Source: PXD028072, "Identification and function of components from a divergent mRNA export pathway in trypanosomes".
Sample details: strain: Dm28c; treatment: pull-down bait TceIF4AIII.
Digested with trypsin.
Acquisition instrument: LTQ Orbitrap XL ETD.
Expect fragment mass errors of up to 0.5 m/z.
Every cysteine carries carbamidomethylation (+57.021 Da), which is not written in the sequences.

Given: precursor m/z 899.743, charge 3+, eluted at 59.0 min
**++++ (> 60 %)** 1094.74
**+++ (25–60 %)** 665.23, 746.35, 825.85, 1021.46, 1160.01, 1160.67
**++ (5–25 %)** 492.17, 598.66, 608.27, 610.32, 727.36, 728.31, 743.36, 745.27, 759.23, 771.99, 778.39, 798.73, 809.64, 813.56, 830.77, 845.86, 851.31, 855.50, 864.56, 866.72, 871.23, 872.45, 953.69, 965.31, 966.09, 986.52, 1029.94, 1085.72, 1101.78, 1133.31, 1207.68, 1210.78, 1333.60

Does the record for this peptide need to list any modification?
No, none.

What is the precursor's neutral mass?
Take the m/z, subtract 1.00728, multiply what remains by 3, and you get 2696.207 Da.

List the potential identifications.
GGYTMEEDLNATSLNDMGDSVPKPR
ID confidence: 99%
Lower-ranked matches: -

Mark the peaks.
[(492.17, "b5-H2O"), (608.27, "y11 2+"), (665.23, "y12 2+"), (759.23, "y14 2+"), (798.73, "b15 2+ or y7"), (851.31, "y16 2+"), (855.50, "y8"), (986.52, "y9"), (1021.46, "y19-H2O 2+ or y19-NH3 2+"), (1029.94, "y19 2+"), (1094.74, "y20 2+"), (1101.78, "y10"), (1160.01, "y21 2+"), (1210.78, "y22 2+")]